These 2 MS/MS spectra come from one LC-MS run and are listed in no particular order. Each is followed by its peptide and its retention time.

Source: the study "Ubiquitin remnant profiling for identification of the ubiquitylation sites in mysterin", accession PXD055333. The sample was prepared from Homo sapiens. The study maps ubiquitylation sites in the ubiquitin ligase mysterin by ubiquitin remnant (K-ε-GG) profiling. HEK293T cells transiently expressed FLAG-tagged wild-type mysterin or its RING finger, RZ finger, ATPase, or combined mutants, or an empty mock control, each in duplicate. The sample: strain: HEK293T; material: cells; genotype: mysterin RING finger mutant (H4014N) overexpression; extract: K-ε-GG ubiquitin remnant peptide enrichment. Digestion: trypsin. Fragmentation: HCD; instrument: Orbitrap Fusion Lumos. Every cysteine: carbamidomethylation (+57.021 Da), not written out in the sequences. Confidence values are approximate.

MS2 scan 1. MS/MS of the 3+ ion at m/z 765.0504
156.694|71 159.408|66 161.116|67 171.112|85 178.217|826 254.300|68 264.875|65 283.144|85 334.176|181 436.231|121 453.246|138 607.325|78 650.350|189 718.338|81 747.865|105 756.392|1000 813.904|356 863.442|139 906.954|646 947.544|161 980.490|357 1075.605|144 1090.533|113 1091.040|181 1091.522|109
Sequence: LGYFSVDPDSHQGK[GG]LVFNR
P(correct): 99%
Identified fragments: 171.112 b(2) | 334.176 b(3) | 436.231 y(3) | 650.350 y(10)^2 | 756.392 y(12)^2 | 813.904 y(13)^2 | 863.442 y(14)^2 | 906.954 y(15)^2 | 947.544 y(7) | 980.490 y(16)^2 | 1075.605 y(8) | 1090.533 y(18)^2 | 1091.040 y(18)^2 13C
tR = 69.8 min

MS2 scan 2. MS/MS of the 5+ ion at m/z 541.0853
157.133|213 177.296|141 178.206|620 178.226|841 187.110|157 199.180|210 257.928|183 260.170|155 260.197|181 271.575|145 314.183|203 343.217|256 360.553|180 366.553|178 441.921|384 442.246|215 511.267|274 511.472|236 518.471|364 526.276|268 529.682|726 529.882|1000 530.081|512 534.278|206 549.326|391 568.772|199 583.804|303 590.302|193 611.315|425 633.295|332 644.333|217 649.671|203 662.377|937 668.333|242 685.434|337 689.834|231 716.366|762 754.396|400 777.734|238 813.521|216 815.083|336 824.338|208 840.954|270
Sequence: K[GG]QALAEHEDELPEHFKPSQLIK
P(correct): 99%
Identified fragments: 260.197 y(2) | 343.217 y(6)^2 | 366.553 y(9)^3 | 441.921 y(11)^3 | 442.246 b(3) | 549.326 y(9)^2 | 568.772 b(9)^2 | 633.295 b(10)^2 | 649.671 y(16)^3 | 662.377 y(11)^2 | 685.434 y(6) | 689.834 b(11)^2 | 716.366 y(18)^3 | 777.734 y(20)^3 | 813.521 y(7) | 840.954 y(14)^2
tR = 60.1 min